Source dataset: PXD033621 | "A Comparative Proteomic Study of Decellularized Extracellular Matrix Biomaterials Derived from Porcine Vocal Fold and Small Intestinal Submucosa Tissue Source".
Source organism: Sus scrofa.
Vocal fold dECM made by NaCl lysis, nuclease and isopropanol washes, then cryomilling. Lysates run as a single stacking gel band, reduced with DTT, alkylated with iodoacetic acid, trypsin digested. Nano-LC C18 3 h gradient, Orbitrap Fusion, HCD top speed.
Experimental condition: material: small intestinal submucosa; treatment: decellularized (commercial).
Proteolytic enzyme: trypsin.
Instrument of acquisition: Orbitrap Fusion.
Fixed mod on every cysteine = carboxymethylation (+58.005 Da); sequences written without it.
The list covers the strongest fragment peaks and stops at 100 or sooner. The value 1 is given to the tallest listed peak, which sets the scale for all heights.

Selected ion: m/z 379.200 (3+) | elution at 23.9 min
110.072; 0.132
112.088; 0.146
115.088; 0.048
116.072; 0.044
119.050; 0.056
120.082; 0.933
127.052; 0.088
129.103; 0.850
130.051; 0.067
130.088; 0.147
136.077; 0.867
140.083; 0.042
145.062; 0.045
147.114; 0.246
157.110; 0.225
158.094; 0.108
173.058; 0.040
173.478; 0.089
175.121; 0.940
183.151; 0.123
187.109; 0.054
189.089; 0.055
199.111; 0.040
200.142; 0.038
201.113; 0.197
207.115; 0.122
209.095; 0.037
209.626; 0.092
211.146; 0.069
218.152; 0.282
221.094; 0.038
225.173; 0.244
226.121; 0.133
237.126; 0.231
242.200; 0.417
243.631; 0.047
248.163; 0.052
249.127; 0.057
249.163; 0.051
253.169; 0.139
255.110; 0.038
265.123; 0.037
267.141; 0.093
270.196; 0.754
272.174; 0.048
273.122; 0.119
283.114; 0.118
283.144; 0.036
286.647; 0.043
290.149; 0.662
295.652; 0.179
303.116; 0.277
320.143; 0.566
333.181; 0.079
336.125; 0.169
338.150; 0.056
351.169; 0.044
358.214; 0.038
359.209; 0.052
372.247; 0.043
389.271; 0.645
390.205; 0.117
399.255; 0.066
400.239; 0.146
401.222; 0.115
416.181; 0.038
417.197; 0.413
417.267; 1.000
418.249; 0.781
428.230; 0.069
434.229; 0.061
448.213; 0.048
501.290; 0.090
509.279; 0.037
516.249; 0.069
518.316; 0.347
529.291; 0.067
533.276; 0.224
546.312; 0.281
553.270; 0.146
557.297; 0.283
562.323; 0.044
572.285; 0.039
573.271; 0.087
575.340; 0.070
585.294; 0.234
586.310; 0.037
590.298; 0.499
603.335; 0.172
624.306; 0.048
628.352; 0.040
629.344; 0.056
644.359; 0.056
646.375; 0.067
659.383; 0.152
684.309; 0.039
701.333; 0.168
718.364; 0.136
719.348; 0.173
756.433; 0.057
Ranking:
#1 RLFEGDKDR: 99%
Measured neutral mass: 1134.578 Da
Peak identities: imm. R-17 112.088 | imm. F 120.082 | int. GD-28 145.062 | y1-18 157.110 | y1-17 158.094 | int. GD 173.058 | y1 175.121 | y3-17^2 201.113 | y3^2 209.626 | a2 242.200 | b2-17 253.169 | y4^2 267.141 | b2 270.196 | y2-17 273.122 | y5-18^2 286.647 | y2 290.149 | y5^2 295.652 | b6-17^2 351.169 | a3 389.271 | int. LFE 390.205 | b3-18 399.255 | b3-17 400.239 | y3-17 401.222 | int. GDKD 416.181 | b3 417.267 | y3 418.249 | y4-17 516.249 | a4 518.316 | b4-17 529.291 | y4 533.276 | b4 546.312 | y5-18 572.285 | y5-17 573.271 | a5 575.340 | b5-17 586.310 | y5 590.298 | b5 603.335 | b6-17 701.333 | b6 718.364 | y6 719.348